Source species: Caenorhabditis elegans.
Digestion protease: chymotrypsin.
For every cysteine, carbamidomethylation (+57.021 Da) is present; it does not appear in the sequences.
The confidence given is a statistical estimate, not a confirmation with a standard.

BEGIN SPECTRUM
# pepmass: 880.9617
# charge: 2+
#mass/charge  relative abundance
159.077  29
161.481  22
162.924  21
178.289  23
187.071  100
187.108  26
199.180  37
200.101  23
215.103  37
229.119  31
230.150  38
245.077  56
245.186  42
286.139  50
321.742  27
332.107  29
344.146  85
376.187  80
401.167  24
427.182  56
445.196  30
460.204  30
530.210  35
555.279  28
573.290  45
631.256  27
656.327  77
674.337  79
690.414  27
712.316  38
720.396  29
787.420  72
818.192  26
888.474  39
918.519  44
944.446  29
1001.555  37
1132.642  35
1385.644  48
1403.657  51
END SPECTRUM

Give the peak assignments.
y2	245.186
y8	918.519
y10	1132.642
b2	187.071
b3	286.139
b4	401.167
b5	530.210
b9	944.446
b13	1403.657
b7-H2O	712.316
b13-H2O	1385.644
a2	159.077
internal DDT	332.107
internal EVD	344.146
internal DEVT	445.196
internal TKDD	460.204

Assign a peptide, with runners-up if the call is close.
1) GEVDEVTITKDDTLLL, confident

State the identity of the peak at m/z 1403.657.
That peak, m/z 1403.657, is b13: the first 13 residues (GEVDEVTITKDDT), charge 1+.

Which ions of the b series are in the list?
b2, b3, b4, b5, b9 and b13.

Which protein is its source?
Chaperonin homolog Hsp-60, mitochondrial (hsp-60, P50140), residues 334 to 349 (shared; other genes: 1).